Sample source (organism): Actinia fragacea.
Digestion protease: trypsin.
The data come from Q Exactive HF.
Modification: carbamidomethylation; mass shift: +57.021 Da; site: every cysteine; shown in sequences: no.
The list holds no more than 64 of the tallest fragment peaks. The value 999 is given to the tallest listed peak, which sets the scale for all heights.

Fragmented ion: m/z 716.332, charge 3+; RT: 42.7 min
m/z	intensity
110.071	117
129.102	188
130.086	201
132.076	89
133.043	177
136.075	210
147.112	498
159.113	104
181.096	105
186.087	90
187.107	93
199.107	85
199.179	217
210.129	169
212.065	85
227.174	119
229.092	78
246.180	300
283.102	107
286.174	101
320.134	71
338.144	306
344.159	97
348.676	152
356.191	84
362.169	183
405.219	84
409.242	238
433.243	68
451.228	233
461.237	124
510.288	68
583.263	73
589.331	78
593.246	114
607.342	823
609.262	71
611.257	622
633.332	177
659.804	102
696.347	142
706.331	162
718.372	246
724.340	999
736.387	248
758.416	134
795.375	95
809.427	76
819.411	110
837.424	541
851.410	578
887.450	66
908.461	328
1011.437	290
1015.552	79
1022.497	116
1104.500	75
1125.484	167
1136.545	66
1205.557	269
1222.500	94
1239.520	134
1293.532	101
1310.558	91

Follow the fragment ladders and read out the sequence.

Given a precursor m/z of 716.332 and a charge of 3+, the neutral mass equals 2145.974 Da.

We read the y series from the C-terminus, starting from water plus a proton (19.018):
y1 147.112: +128.094 = K
y2 246.180: +99.068 = V
y3 409.242: +163.062 = Y
y4 510.288: +101.046 = T
y5 607.342: +97.054 = P
y6 736.387: +129.045 = E
y7 851.410: +115.023 = D
y8 1011.437: +160.027 = C(+57.02)
y9 1125.484: +114.047 = N
y10 1239.520: +114.036 = N
y11 1310.558: +71.038 = A
Gap from the last y ion to MH+: 836.42 = residues left unassigned

The b ions, taken from the N-terminus, build up from a proton (1.007):
b(n) 338.144: +337.137 = residues left unassigned
b(n) 451.228: +113.084 = L/I
b(n) 611.257: +160.029 = C(+57.02)
b(n) 724.340: +113.083 = L/I
b(n) 837.424: +113.084 = L/I
b(n) 908.461: +71.037 = A
b(n) 1022.497: +114.036 = N
b(n) 1136.545: +114.048 = N

That gives [337.137 Da]LCLLANNCDEPTYVK; these steps do not settle the rest. L stands for leucine or isoleucine, which have the same mass.

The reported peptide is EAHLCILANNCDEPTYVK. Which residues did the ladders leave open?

EAH weighs 337.139, for the gap of 337.137.
The whole peptide comes to 2145.982 Da, against 2145.974 measured.

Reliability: 99%
Fragment matches: 147.112 (y1), 246.180 (y2), 409.242 (y3), 510.288 (y4), 607.342 (y5), 736.387 (y6), 851.410 (y7), 1011.437 (y8), 1125.484 (y9), 1239.520 (y10), 1310.558 (y11), 338.144 (b3), 451.228 (b4), 611.257 (b5), 724.340 (b6), 837.424 (b7), 908.461 (b8), 1022.497 (b9), 1136.545 (b10), 129.102 (y1-H2O), 130.086 (y1-NH3), 589.331 (y5-H2O), 718.372 (y6-H2O), 1222.500 (y10-NH3), 1293.532 (y11-NH3), 320.134 (b3-H2O), 593.246 (b5-H2O), 706.331 (b6-H2O), 819.411 (b7-H2O), 583.263 (a5), 696.347 (a6), 809.427 (a7), 181.096 (int. PT-H2O), 186.087 (int. AN), 199.107 (int. PT), 199.179 (int. IL-CO), 227.174 (int. IL), 229.092 (int. NN), 344.159 (int. PTY-H2O), 362.169 (int. PTY), 461.237 (int. PTYV), 110.071 (immonium H), 133.043 (immonium C(cam)), 136.075 (immonium Y)